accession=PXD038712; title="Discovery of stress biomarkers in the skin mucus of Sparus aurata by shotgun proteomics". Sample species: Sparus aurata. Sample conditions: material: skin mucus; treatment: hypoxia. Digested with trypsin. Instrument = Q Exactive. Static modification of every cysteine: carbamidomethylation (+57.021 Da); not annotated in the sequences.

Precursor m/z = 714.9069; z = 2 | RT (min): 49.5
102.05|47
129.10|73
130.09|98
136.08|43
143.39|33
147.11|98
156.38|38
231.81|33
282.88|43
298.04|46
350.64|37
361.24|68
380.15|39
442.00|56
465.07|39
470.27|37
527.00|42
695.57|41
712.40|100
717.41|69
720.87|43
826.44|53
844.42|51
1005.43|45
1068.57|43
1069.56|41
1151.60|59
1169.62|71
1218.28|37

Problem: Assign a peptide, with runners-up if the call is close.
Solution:
#1 VVREIDGGLETIK - 99%

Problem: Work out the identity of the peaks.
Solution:
- 102.05: imm. E
- 129.10: y1-H2O
- 130.09: y1-NH3
- 147.11: y1
- 361.24: y3
- 470.27: b9^2
- 712.40: b6
- 717.41: y7
- 826.44: b8
- 1068.57: b10
- 1151.60: b11-H2O
- 1169.62: b11

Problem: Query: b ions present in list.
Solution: b6, b8, b9, b10 and b11.

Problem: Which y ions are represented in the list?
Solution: y1, y3 and y7.